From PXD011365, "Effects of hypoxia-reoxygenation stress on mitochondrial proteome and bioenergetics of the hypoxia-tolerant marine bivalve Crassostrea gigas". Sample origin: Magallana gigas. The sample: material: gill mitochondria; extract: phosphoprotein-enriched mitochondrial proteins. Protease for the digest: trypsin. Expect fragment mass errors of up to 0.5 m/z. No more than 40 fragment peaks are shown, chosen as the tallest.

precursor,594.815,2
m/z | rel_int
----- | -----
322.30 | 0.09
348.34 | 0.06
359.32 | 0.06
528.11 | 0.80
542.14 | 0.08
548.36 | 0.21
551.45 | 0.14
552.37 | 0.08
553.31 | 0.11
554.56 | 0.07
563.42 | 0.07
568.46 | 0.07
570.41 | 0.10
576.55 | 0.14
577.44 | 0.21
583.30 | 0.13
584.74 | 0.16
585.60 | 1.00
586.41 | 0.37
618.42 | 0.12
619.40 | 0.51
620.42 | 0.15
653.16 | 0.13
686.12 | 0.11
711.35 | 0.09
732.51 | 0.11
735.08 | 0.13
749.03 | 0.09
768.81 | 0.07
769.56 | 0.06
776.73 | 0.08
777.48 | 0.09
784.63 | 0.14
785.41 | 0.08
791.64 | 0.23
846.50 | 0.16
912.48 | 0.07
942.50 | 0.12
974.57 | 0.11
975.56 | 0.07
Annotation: 348.34 (y3), 548.36 (y5), 553.31 (b6-NH3), 570.41 (b6), 585.60 (parent-H2O²⁺), 619.40 (y6), 620.42 (y6 isotope), 711.35 (b8-NH3), 732.51 (y7), 846.50 (y8), 974.57 (y10), 975.56 (y10 isotope)
Peptide matches: {"VDGANLASINSK": "99%"}
Formula: C49H85N15O19 | Bonds covered: 6 of 11